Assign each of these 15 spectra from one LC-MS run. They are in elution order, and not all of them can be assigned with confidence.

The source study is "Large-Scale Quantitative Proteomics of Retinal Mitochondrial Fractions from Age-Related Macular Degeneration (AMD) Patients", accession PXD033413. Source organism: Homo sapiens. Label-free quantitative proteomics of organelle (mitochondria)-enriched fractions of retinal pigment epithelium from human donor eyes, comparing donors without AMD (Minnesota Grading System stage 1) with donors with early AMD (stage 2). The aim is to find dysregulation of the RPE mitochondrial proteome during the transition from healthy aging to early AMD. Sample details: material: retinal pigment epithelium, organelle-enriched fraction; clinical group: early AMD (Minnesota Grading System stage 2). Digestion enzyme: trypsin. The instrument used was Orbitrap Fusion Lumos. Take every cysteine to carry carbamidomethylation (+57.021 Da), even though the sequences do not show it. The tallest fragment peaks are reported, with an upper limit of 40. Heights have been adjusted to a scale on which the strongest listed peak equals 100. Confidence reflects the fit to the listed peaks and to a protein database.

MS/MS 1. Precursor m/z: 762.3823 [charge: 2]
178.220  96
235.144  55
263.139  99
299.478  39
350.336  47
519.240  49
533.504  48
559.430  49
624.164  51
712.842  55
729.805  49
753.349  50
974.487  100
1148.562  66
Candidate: VYISSPHSSPAHNK (confidence 0.90)
Matched peaks: y9 = 974.487; y11 = 1148.562; y13 2+ = 712.842; b2 = 263.139; a2 = 235.144

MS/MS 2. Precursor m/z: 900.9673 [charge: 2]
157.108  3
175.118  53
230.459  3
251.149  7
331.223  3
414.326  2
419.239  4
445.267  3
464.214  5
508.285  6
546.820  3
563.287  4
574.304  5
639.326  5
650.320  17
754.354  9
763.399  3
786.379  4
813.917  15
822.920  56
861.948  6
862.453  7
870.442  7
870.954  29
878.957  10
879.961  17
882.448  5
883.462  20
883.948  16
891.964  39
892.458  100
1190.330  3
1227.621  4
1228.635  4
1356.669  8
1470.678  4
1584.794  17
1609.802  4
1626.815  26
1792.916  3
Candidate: RLSQIGVENTEENRR (confidence 0.90)
Matched peaks: y1 = 175.118; y2 = 331.223; y3 = 445.267; y4 = 574.304; y14 2+ = 822.920; b11 = 1227.621; b12 = 1356.669; b14 = 1626.815; b14 2+ = 813.917; y1-H2O = 157.108; y6-H2O = 786.379; y11-NH3 2+ = 650.320; b14-NH3 = 1609.802; precursor-H2O 2+ = 891.964; precursor-NH3 2+ = 892.458

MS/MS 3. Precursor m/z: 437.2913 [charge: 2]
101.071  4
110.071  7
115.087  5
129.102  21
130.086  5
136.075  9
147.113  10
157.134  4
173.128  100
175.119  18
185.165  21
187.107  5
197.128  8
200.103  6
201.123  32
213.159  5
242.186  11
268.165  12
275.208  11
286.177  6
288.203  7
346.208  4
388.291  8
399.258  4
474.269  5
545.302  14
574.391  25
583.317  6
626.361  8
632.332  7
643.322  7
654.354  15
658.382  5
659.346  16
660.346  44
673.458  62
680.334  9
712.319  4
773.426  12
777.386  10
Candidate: TVVSVLKK (confidence 0.99)
Matched peaks: y1 = 147.113; y2 = 275.208; y3 = 388.291; y5 = 574.391; y6 = 673.458; b2 = 201.123; y1-H2O = 129.102; y1-NH3 = 130.086; a2 = 173.128; internal VL-CO = 185.165; internal VS = 187.107; internal VL = 213.159; internal LK = 242.186; internal VVS-H2O = 268.165; internal VVS = 286.177; internal VSVL = 399.258
Further peaks fit a co-eluting peptide: LRPESALAQAQK, charge 3, m/z 437.92; its peaks: y3 = 346.208; y4 = 474.269; y5 = 545.302; b5 = 583.317; b6 = 654.354

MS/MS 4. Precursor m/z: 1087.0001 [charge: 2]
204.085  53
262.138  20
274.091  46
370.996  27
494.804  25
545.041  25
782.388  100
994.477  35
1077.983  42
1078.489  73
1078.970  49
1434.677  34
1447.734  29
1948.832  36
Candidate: QCEAHLGHVFPDGPGPNGQR (confidence 0.60)
Matched peaks: y8 = 782.388; y10 = 994.477; y14 = 1434.677; precursor-H2O 2+ = 1077.983; precursor-NH3 2+ = 1078.489

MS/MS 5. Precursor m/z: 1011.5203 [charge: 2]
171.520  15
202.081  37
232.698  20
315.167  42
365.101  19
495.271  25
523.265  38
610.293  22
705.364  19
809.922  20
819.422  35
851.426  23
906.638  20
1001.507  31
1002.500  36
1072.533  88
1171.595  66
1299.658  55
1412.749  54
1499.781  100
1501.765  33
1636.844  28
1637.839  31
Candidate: SNLAHSLQVAQQQAEELR (confidence 0.99)
Matched peaks: y8 = 1001.507; y9 = 1072.533; y10 = 1171.595; y11 = 1299.658; y12 = 1412.749; y13 = 1499.781; y14 = 1636.844; b2 = 202.081; b3 = 315.167; b5 = 523.265; b6 = 610.293; b8 = 851.426; y14-H2O 2+ = 809.922; b7-H2O = 705.364; precursor-H2O 2+ = 1002.500; y14 isotope = 1637.839

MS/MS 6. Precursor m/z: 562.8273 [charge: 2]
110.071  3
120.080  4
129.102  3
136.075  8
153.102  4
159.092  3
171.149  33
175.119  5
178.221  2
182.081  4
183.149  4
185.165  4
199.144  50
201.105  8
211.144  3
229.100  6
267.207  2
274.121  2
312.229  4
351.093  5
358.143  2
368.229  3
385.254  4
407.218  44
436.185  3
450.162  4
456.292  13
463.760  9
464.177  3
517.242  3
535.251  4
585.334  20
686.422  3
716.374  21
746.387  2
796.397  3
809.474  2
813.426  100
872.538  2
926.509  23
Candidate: VVILKYM[Oxidation]SR (confidence 0.90)
Matched peaks: y1 = 175.119; y6 = 813.426; y6 2+ = 407.218; y7 = 926.509; y7 2+ = 463.760; b2 = 199.144; b3 = 312.229; y6-NH3 = 796.397; a2 = 171.149; immonium Y = 136.075

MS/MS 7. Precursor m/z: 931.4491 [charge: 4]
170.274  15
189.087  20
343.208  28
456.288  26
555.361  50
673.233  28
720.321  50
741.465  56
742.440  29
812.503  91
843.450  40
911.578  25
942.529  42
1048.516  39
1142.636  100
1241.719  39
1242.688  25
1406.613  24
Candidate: SENNSSNSDIVHVEKEEVPEGMEEAAVASVVLPAR (confidence 0.60)
Matched peaks: y3 = 343.208; y4 = 456.288; y5 = 555.361; y7 = 741.465; y8 = 812.503; y9 = 911.578; b26 2+ = 1406.613; a2 = 189.087

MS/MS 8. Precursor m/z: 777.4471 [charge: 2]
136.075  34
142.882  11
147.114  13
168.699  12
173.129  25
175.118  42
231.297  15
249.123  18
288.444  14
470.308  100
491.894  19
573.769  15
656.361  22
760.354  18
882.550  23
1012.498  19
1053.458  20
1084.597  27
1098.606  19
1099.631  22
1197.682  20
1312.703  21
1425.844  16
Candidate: KLDVTDLLADPVVR (confidence 0.99)
Matched peaks: y1 = 175.118; y4 = 470.308; y6 = 656.361; y8 = 882.550; y10 = 1098.606; y11 = 1197.682; y12 = 1312.703; b10 = 1084.597

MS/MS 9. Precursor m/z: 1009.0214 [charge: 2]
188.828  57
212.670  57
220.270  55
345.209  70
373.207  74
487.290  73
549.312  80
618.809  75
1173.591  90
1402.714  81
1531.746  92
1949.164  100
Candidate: TTGIIETQFSFKDLNFR (confidence 0.90)
Matched peaks: y4 = 549.312; y9 = 1173.591; y11 = 1402.714; y12 = 1531.746; b4 = 373.207; a4 = 345.209

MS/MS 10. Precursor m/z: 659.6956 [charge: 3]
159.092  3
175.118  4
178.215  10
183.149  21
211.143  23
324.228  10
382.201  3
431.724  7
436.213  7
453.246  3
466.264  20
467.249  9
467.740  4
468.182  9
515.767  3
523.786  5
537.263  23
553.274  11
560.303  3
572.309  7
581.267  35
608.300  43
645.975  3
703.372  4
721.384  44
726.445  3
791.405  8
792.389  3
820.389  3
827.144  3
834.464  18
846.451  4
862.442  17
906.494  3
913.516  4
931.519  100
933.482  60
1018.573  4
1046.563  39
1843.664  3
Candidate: SQDHIPLAALPLLATSSSR (confidence 0.99)
Matched peaks: y1 = 175.118; y4 = 436.213; y5 = 537.263; y6 = 608.300; y7 = 721.384; y8 = 834.464; y9 = 931.519; y9 2+ = 466.264; b4 = 468.182; b5 = 581.267; b7 = 791.405; b8 = 862.442; b8 2+ = 431.724; b9 = 933.482; b10 = 1046.563; b10 2+ = 523.786; b11 2+ = 572.309; y7-H2O = 703.372; y9-H2O = 913.516; a5 = 553.274; a10 = 1018.573; internal IP-CO = 183.149; internal IP = 211.143; internal IPL = 324.228

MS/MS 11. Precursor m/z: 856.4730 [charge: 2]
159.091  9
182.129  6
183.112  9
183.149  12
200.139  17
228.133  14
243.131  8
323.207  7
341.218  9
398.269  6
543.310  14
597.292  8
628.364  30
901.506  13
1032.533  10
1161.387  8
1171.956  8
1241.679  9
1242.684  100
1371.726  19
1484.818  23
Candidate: QVLEPLMNLEVTVAR (confidence 0.90)
Matched peaks: y8 = 901.506; y11 = 1242.684; y12 = 1371.726; y13 = 1484.818; b2 = 228.133; b3 = 341.218; b3-H2O = 323.207; a2 = 200.139; internal LE = 243.131

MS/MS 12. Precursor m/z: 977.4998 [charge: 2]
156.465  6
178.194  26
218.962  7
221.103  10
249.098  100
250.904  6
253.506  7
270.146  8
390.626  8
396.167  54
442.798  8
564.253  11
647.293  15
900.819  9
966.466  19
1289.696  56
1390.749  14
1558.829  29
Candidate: [Gln->pyro-Glu]-QHFPATPLLDYALEVEK (confidence 0.90)
Matched peaks: y8 = 966.466; y11 = 1289.696; y12 = 1390.749; y14 = 1558.829; b2 = 249.098; b3 = 396.167; b5 = 564.253; b6-H2O = 647.293; a2 = 221.103; internal PAT = 270.146

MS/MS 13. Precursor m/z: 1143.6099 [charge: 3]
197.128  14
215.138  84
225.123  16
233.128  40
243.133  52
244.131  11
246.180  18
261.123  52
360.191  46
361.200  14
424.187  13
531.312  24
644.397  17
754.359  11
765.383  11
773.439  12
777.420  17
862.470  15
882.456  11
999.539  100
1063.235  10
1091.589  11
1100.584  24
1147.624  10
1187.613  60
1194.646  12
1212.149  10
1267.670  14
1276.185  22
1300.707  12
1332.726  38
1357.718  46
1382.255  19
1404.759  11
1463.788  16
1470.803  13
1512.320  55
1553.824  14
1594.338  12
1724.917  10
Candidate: EIYPYVIQELRPTLNELGISTPEELGLDKV (confidence 0.99)
Matched peaks: y2 = 246.180; y5 = 531.312; y6 = 644.397; y7 = 773.439; y9 = 999.539; y10 = 1100.584; y11 = 1187.613; y12 = 1300.707; y13 = 1357.718; y14 = 1470.803; y21 2+ = 1147.624; y22 2+ = 1212.149; y23 2+ = 1276.185; y24 2+ = 1332.726; y25 2+ = 1382.255; y26 2+ = 1463.788; y27 2+ = 1512.320; b2 = 243.133; b6 = 765.383; b11 = 1404.759; y23-NH3 2+ = 1267.670; b2-H2O = 225.123; a2 = 215.138; internal YP-CO = 233.128; internal YP = 261.123; internal PYV = 360.191; internal YPY = 424.187

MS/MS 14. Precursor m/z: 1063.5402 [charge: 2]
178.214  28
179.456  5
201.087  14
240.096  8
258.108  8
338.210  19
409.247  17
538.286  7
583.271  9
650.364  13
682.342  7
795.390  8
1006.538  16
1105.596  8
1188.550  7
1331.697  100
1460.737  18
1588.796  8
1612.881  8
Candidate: [Gln->pyro-Glu]-QLLAEQEPEVQEVSQLFR (confidence 0.90)
Matched peaks: y5 = 650.364; y8 = 1006.538; y9 = 1105.596; y11 = 1331.697; y12 = 1460.737; y13 = 1588.796; b3 = 338.210; b4 = 409.247; b5 = 538.286; b7 = 795.390; internal AE = 201.087; internal EQ-H2O = 240.096; internal EQ = 258.108; internal PEVQE = 583.271; internal PEVQEV = 682.342

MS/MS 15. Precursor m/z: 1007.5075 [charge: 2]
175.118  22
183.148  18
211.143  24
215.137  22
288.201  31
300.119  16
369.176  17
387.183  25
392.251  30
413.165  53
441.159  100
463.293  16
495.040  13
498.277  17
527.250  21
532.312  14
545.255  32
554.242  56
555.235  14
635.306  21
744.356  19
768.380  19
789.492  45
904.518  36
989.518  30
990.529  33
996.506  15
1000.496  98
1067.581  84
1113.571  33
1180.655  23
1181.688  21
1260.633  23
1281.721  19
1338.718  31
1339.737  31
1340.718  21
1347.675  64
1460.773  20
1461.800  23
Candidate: [Gln->pyro-Glu]-QDDVLISFLPLAHMFER (confidence 0.90)
Matched peaks: y1 = 175.118; y8 = 1000.496; y9 = 1113.571; y10 = 1260.633; y11 = 1347.675; y12 = 1460.773; b4 = 441.159; b5 = 554.242; b9-H2O = 996.506; a4 = 413.165